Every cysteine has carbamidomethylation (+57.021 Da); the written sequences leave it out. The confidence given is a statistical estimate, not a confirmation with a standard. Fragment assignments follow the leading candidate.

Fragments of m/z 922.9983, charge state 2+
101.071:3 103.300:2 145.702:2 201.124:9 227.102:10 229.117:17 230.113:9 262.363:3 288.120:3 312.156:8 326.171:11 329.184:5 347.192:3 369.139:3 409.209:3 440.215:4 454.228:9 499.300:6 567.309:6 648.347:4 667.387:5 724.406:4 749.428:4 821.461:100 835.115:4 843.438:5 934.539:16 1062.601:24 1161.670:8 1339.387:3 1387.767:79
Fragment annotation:
101.071	imm Q
201.124	a2
227.102	internal-PE
229.117	b2
230.113	internal-TQ
312.156	b3-H2O
326.171	internal-PEV
440.215	b4-H2O
454.228	internal-QPEV
499.300	y4
567.309	internal-PEVQL
667.387	y6
724.406	y7
821.461	y8
934.539	y9
1062.601	y10
1161.670	y11
1387.767	y13
Call: VETQPEVQLPGPAPNLR
Estimated probability: 50%
Close rivals: VETQPEVQLPGPAPNIR - 50%
The I/L forms fit the peaks equally well.
Precursor neutral mass: 1843.982 Da

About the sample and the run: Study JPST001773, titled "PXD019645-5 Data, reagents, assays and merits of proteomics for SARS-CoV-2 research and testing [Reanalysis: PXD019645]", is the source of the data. Cleaved with trypsin. Acquisition was done on Orbitrap Fusion Lumos.